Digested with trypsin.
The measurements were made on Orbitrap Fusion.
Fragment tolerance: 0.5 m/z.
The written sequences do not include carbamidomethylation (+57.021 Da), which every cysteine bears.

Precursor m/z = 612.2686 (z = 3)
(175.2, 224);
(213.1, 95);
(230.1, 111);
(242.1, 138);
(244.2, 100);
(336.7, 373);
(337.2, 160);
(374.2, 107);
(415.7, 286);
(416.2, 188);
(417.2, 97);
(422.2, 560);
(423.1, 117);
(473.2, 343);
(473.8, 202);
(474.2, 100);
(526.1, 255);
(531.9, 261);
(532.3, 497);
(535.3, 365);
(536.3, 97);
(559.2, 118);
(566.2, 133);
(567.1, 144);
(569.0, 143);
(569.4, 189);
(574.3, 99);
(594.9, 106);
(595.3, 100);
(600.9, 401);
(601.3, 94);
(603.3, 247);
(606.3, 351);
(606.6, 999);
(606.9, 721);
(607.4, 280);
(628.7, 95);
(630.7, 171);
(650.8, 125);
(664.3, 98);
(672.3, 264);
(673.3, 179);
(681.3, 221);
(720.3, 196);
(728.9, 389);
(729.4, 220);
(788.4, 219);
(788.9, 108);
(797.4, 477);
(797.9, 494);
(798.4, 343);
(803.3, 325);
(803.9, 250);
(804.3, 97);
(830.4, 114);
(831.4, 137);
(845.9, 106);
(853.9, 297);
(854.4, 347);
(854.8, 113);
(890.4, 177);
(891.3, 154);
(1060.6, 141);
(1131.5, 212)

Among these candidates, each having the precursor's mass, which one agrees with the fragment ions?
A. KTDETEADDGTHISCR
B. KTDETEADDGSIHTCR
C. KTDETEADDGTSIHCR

Candidate A, KTDETEADDGTHISCR.

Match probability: 0.99
Peaks accounted for: 175.2 -> y1; 213.1 -> b2-NH3; 230.1 -> b2; 336.7 -> y5++; 422.2 -> y3; 423.1 -> y3 13C; 473.2 -> y8++; 531.9 -> b10++; 535.3 -> y4; 536.3 -> y4 13C; 566.2 -> y10++; 606.6 -> precursor-H2O+++; 630.7 -> y11++; 650.8 -> b12++; 672.3 -> y5; 681.3 -> y12++; 803.3 -> y14++; 830.4 -> y7; 853.9 -> y15++; 890.4 -> b8; 1060.6 -> y9; 1131.5 -> y10